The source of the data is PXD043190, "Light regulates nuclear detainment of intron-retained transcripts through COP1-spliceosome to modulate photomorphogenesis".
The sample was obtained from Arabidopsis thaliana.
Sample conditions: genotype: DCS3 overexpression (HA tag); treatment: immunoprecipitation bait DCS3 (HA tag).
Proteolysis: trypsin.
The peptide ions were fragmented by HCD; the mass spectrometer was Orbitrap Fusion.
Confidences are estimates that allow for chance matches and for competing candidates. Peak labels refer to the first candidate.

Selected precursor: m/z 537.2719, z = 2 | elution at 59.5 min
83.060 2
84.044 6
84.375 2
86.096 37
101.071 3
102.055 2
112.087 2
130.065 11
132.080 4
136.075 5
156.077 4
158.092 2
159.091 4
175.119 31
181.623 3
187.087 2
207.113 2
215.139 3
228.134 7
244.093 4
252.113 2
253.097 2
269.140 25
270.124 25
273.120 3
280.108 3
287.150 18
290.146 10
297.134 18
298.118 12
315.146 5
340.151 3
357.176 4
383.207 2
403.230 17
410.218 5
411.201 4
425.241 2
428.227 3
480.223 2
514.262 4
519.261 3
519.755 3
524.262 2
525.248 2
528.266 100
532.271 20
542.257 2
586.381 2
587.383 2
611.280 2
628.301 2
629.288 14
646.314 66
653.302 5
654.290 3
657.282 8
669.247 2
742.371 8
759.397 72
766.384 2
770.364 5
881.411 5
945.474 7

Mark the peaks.
84.04 is Imm-E-H2O | 86.10 is Imm-L/I | 101.07 is a(1) | 102.06 is Imm-E | 112.09 is Imm-R-NH3 | 158.09 is y(1)-NH3 | 159.09 is Imm-W | 175.12 is y(1) | 228.13 is internal LN | 244.09 is internal NE | 273.12 is y(2)-NH3 | 287.15 is a(2) | 290.15 is y(2) | 297.13 is b(2)-H2O | 298.12 is b(2)-NH3 | 315.15 is b(2) | 357.18 is internal LNE | 403.23 is y(3) | 410.22 is b(3)-H2O | 411.20 is b(3)-NH3 | 428.23 is b(3) | 514.26 is y(4)-H2O | 524.26 is b(4)-H2O | 525.25 is b(4)-NH3 | 528.27 is prec-H2O++ | 532.27 is y(4) | 628.30 is y(5)-H2O | 629.29 is y(5)-NH3 | 646.31 is y(5) | 653.30 is b(5)-H2O | 654.29 is b(5)-NH3 | 742.37 is y(6)-NH3 | 759.40 is y(6) | 766.38 is b(6)-H2O | 881.41 is b(7)-H2O | 945.47 is y(7)

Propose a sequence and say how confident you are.
1. QWLNEIDR (99%)